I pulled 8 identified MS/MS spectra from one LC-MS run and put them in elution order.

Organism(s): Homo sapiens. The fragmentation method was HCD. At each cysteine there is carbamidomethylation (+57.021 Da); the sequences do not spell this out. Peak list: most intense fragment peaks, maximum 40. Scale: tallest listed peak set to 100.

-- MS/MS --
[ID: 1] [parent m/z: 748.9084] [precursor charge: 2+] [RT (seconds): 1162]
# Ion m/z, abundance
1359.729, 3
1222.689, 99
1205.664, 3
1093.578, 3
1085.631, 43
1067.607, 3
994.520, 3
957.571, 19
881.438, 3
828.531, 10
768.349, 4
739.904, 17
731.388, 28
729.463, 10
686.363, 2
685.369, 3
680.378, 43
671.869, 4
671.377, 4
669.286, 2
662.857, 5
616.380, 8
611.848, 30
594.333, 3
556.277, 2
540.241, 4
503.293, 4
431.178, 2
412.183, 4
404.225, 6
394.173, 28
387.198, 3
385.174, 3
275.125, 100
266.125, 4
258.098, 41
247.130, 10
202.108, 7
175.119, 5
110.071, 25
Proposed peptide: HHHQEVILVQTR (confidence 99%)
Calculated monoisotopic mass: 1495.8008 Da
Bonds covered: 10 of 11
Taxon: Homo sapiens
Order not fixed by the main ion series: Q10-T11
Fragment assignments: immonium H at 110.071, y1 at 175.119, a2 at 247.130, internal HQ at 266.125, b2 at 275.125, y3-NH3 at 387.198, b3-H2O at 394.173, y3 at 404.225, b3 at 412.183, y4 at 503.293, b4 at 540.241, y10 2+ at 611.848, y5 at 616.380, b5 at 669.286, y11-H2O 2+ at 671.377, y11-NH3 2+ at 671.869, y11 2+ at 680.378, y6 at 729.463, precursor-H2O 2+ at 739.904, b6 at 768.349, y7 at 828.531, b7 at 881.438, y8 at 957.571, b8 at 994.520, y9 at 1085.631, y10-NH3 at 1205.664, y10 at 1222.689

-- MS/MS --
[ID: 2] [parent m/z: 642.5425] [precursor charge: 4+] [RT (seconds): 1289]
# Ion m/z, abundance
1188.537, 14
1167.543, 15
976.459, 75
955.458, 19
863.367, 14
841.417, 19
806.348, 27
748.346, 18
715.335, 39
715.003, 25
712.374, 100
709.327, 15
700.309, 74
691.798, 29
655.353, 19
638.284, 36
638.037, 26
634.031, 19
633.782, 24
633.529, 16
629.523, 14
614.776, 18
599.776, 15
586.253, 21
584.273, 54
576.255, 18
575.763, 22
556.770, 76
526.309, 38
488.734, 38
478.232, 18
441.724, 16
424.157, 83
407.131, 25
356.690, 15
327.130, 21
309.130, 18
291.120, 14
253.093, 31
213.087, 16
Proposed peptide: NGHDPGRGHQDLDPDNEGELRHT at M+1 (confidence 90%)
Calculated monoisotopic mass: 2565.1341 Da
Bonds covered: 9 of 22
Taxon: Homo sapiens
Order not fixed by the main ion series: N1-H3, P5-D11, L12-D13, P14-D15, L20-T23
Fragment assignments: internal DP at 213.087, internal HD at 253.093, b3-H2O at 291.120, b3 at 309.130, internal PDN at 327.130, y6 2+ at 356.690, b4-NH3 at 407.131, b4 at 424.157, y8 2+ at 478.232, y4 at 526.309, y10-NH3 2+ at 575.763, y10 2+ at 584.273, b11 2+ at 586.253, precursor-NH3 4+ at 638.037, precursor-NH3 4+ isotope at 638.284, y5 at 655.353, b13-NH3 2+ at 691.798, b13 2+ at 700.309, y6 at 712.374, y19 3+ at 715.003, y19 3+ isotope at 715.335, b15 2+ at 806.348, y7 at 841.417, b16 2+ at 863.367, y8 at 955.458, y10 at 1167.543

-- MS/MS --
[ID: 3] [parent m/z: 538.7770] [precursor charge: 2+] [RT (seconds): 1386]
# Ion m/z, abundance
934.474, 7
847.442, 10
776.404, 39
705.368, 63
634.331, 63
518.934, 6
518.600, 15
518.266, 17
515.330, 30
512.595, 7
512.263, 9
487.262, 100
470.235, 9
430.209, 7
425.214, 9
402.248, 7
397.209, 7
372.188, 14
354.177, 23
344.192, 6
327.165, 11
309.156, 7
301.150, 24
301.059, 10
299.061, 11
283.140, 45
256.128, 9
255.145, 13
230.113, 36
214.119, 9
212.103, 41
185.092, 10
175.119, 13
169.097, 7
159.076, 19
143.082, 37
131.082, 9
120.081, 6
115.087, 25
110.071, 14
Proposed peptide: AASAAAFPSQR (confidence 99%)
Calculated monoisotopic mass: 1075.5411 Da
Bonds covered: 7 of 10
Taxon: Homo sapiens
Order not fixed by the main ion series: P8-Q10
Fragment assignments: a2 at 115.087, immonium F at 120.081, internal AS-CO at 131.082, b2 at 143.082, internal AS at 159.076, y1 at 175.119, internal PS at 185.092, b3-H2O at 212.103, internal AAA at 214.119, b3 at 230.113, b4-H2O at 283.140, b4 at 301.150, y5-NH3 2+ at 309.156, a5 at 344.192, b5-H2O at 354.177, b5 at 372.188, b6-H2O at 425.214, y4-NH3 at 470.235, y4 at 487.262, y5 at 634.331, y6 at 705.368, y7 at 776.404, y8 at 847.442, y9 at 934.474

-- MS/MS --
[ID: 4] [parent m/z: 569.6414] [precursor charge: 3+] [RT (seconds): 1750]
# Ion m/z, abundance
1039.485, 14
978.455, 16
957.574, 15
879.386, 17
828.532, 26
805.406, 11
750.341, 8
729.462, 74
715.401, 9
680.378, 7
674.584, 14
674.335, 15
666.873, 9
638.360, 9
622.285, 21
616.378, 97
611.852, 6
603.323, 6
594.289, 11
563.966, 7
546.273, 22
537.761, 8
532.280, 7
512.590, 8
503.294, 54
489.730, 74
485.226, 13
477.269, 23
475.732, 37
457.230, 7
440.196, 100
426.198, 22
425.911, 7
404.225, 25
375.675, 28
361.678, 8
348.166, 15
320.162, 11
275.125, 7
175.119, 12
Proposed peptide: (-17.03)-QVHHHQEVILVQTR (confidence 99%)
Calculated monoisotopic mass: 1705.9012 Da
Bonds covered: 10 of 13
Taxon: Homo sapiens
Order not fixed by the main ion series: Q1-H3, Q12-T13
Fragment assignments: y1 at 175.119, internal HH at 275.125, b3 at 348.166, b6 2+ at 375.675, y3 at 404.225, b7 2+ at 440.196, a4 at 457.230, b4 at 485.226, b8 2+ at 489.730, y4 at 503.294, b9-NH3 2+ at 537.761, b9 2+ at 546.273, precursor-NH3 3+ at 563.966, a5 at 594.289, y10 2+ at 611.852, y5 at 616.378, b5 at 622.285, y11 2+ at 680.378, y6 at 729.462, b6 at 750.341, y7 at 828.532, b7 at 879.386, y8 at 957.574, b8 at 978.455

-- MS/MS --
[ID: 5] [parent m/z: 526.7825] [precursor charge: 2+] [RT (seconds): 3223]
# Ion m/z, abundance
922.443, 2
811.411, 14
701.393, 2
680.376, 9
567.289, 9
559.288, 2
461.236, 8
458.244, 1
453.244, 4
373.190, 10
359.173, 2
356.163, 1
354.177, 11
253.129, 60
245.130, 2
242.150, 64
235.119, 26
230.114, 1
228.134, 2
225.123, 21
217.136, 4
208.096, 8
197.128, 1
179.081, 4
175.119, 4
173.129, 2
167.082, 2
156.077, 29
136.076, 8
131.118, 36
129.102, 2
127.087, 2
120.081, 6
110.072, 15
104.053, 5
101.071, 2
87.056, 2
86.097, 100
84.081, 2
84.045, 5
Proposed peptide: LQMLNVTPH (confidence 99%)
Calculated monoisotopic mass: 1051.5485 Da
Bonds covered: 7 of 8
Taxon: Homo sapiens
Order not fixed by the main ion series: L1-Q2
Fragment assignments: immonium Q-NH3 at 84.045, immonium L/I at 86.097, immonium N at 87.056, immonium Q at 101.071, immonium M at 104.053, immonium H at 110.072, y1 at 156.077, internal ML-CO at 217.136, b2-NH3 at 225.123, internal LN at 228.134, y2-H2O at 235.119, b2 at 242.150, internal ML at 245.130, y2 at 253.129, y3 at 354.177, b3-NH3 at 356.163, internal MLN at 359.173, b3 at 373.190, y4 at 453.244, internal MLNV at 458.244, y8-H2O 2+ at 461.236, y5 at 567.289, y6 at 680.376, y7 at 811.411, y8-NH3 at 922.443

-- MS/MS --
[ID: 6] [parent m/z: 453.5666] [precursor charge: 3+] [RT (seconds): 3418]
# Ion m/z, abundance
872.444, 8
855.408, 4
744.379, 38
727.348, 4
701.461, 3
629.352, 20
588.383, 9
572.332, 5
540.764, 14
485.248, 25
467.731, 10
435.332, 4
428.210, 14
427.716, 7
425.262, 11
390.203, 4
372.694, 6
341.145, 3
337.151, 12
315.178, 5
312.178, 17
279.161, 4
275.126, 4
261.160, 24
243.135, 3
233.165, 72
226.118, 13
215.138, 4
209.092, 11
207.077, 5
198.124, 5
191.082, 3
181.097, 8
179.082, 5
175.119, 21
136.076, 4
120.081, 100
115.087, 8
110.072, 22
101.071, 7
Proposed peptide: FLEPQN(+0.98)GFLHR (confidence 99%)
Calculated monoisotopic mass: 1357.6779 Da
Bonds covered: 9 of 10
Taxon: Homo sapiens
Order not fixed by the main ion series: F1-L2
Fragment assignments: immonium Q at 101.071, immonium H at 110.072, immonium F at 120.081, y1 at 175.119, internal PQ-CO at 198.124, internal LE-CO at 215.138, internal PQ at 226.118, a2 at 233.165, internal LE at 243.135, b2 at 261.160, y2 at 312.178, y5 2+ at 315.178, internal PQN(+0.98) at 341.145, y6 2+ at 372.694, b3 at 390.203, y3 at 425.262, y7-NH3 2+ at 428.210, y8 2+ at 485.248, y9-H2O 2+ at 540.764, y4 at 572.332, y5 at 629.352, y6-NH3 at 727.348, y6 at 744.379, y7-NH3 at 855.408, y7 at 872.444

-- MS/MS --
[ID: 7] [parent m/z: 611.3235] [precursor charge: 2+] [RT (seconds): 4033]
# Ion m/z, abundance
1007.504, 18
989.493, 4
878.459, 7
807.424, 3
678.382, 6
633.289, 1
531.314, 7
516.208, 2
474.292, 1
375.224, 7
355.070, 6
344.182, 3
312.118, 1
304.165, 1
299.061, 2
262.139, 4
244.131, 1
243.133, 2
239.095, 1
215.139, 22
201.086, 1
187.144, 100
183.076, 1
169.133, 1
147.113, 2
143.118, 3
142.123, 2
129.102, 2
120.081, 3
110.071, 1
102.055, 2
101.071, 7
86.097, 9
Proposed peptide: TIEAEFGVLDK (confidence 99%)
Calculated monoisotopic mass: 1220.6289 Da
Bonds covered: 9 of 10
Taxon: Homo sapiens
Order not fixed by the main ion series: T1-I2
Fragment assignments: immonium L/I at 86.097, immonium E at 102.055, immonium F at 120.081, y1-H2O at 129.102, y1 at 147.113, internal EA-H2O at 183.076, a2 at 187.144, internal EA at 201.086, b2 at 215.139, internal IE at 243.133, y2-H2O at 244.131, y2 at 262.139, internal FGV at 304.165, b3 at 344.182, y3 at 375.224, y4 at 474.292, y5 at 531.314, y6 at 678.382, y7 at 807.424, y8 at 878.459, y9-H2O at 989.493, y9 at 1007.504

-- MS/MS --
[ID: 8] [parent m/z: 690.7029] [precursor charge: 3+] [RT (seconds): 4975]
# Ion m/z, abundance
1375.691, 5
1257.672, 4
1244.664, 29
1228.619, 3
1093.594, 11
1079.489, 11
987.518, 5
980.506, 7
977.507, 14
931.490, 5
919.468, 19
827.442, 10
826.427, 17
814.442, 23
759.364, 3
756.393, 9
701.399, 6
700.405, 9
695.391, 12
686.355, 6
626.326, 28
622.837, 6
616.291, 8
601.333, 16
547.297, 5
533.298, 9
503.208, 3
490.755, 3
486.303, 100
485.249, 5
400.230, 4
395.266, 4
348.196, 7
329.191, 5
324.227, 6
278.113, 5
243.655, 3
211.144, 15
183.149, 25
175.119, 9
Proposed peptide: PLLAYHMPGLYNVDPTIR (confidence 99%)
Calculated monoisotopic mass: 2069.0768 Da
Bonds covered: 12 of 17
Taxon: Homo sapiens
Order not fixed by the main ion series: P1-L2, Y5-H6, P8-G9, P15-I17
Fragment assignments: y1 at 175.119, a2 at 183.149, b2 at 211.144, y4 2+ at 243.655, internal YN at 278.113, b3 at 324.227, b6 2+ at 348.196, b4 at 395.266, internal LAYH at 485.249, y4 at 486.303, b9 2+ at 490.755, internal AYHM at 503.208, b10 2+ at 547.297, y5 at 601.333, y11 2+ at 622.837, b6 at 695.391, y6 at 700.405, y7 at 814.442, b7 at 826.427, y8 at 977.507, b9 at 980.506, b10 at 1093.594, y11 at 1244.664, y12 at 1375.691